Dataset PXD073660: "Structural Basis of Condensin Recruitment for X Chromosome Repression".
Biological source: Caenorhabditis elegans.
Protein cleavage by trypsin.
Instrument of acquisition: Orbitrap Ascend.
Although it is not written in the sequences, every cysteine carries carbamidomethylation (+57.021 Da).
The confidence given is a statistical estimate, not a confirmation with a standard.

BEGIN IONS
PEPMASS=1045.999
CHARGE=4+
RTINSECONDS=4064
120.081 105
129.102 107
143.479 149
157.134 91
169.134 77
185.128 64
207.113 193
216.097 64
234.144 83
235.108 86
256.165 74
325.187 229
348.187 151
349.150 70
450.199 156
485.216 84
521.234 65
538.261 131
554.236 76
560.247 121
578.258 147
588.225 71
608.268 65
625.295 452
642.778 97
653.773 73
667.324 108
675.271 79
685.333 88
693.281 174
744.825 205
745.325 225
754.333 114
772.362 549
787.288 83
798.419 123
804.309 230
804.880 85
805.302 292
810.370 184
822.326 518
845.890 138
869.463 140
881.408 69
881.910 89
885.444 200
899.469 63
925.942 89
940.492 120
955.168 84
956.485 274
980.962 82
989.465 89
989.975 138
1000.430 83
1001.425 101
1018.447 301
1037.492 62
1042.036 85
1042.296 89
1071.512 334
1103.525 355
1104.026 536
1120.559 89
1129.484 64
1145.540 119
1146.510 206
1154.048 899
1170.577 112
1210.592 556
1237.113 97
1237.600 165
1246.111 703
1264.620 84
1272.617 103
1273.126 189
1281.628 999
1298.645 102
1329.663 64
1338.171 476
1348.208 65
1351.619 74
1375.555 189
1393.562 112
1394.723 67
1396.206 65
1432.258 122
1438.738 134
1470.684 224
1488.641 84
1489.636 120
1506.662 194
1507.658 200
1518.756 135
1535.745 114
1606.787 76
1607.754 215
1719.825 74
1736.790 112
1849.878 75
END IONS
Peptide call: SFNTQDEPVQCSLIAALTDIQIEHGDQVDALFSW[Trp->Kynurenin]NSK (confidence 90%)
Molecular formula: C181H278N48O64S
Theoretical neutral mass: 4179.9695 Da
Matched intensity: 79%
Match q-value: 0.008
Source protein: Condensin complex subunit capg-1 (capg-1, G5EFJ4)
Position in protein: 762-798
Measured neutral mass: 4179.967 Da
Fragment annotation: 234.144 y2, 348.187 y3, 538.261 y4, 625.295 y5, 772.362 y6, 885.444 y7, 956.485 y8, 1071.512 y9, 1170.577 y10, 1298.645 y11, 1470.684 y13, 1607.754 y14, 1736.790 y15, 1849.878 y16, 989.465 y17²⁺, 1103.525 y19²⁺, 1154.048 y20²⁺, 1210.592 y21²⁺, 1246.111 y22²⁺, 1281.628 y23²⁺, 1338.171 y24²⁺, 1394.723 y25²⁺, 1120.559 y30³⁺, 235.108 b2, 349.150 b3, 450.199 b4, 578.258 b5, 693.281 b6, 822.326 b7, 1018.447 b9, 1146.510 b10, 1393.562 b12, 1506.662 b13, 129.102 y1-H2O, 521.234 y4-NH3, 608.268 y5-NH3, 980.962 y17-NH3²⁺, 1037.492 y18-NH3²⁺, 1145.540 y20-NH3²⁺, 1237.113 y22-H2O²⁺, 1237.600 y22-NH3²⁺, 1272.617 y23-H2O²⁺, 1273.126 y23-NH3²⁺, 1329.663 y24-NH3²⁺, 560.247 b5-H2O, 675.271 b6-H2O, 804.309 b7-H2O, 805.302 b7-NH3, 1000.430 b9-H2O, 1001.425 b9-NH3, 1129.484 b10-NH3, 1375.555 b12-H2O, 1488.641 b13-H2O, 1489.636 b13-NH3, 207.113 a2, 157.134 internal-IA-CO, 185.128 internal-IA, 216.097 internal-NT, 256.165 internal-IAA, 325.187 internal-PVQ, 485.216 internal-PVQC, 685.333 internal-PVQCSL, 120.081 imm F, 989.975 y17²⁺ M+1, 1104.026 y19²⁺ M+1, 1507.658 b13 M+1